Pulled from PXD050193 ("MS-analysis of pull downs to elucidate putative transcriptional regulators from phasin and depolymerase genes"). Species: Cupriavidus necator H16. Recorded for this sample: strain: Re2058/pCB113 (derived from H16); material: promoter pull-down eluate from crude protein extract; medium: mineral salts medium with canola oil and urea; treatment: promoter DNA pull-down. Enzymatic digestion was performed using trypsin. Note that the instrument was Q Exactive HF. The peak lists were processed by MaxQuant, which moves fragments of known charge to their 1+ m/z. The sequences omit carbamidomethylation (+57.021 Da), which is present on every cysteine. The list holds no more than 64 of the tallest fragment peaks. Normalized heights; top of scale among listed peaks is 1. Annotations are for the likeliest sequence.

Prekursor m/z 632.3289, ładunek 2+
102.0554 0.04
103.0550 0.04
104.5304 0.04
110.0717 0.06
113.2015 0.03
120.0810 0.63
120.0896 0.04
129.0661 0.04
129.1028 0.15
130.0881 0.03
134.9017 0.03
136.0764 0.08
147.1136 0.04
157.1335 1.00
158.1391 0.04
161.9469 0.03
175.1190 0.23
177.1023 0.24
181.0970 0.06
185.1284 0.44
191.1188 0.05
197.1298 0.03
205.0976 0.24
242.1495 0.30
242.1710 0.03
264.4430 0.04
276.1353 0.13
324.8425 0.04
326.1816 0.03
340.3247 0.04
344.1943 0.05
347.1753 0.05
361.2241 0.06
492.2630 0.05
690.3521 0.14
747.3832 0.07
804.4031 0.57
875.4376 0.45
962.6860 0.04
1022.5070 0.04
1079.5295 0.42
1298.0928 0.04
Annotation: 175.1190 = y1; 492.2630 = y4; 747.3832 = y7; 804.4031 = y8; 875.4376 = y9; 1022.5070 = y10; 1079.5295 = y11; 185.1284 = b2; 242.1495 = b3; 157.1335 = a2; 129.0661 = internal-AG; 177.1023 = internal-GF-CO; 205.0976 = internal-GF; 276.1353 = internal-GFA; 120.0810 = immonium F; 158.1391 = a2 M+1
Match: AIGFAGGPTSVMR
Posterior probability: 99%
Precursor error: -0.7 ppm
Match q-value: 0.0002
Protein match: Hemerythrin domain-containing protein (PHG264, Q7WX78)
Organism: Cupriavidus necator
Measured neutral mass: 1262.643 Da
Residues the ladder does not order: A1-I2, G7-T9, S10-M12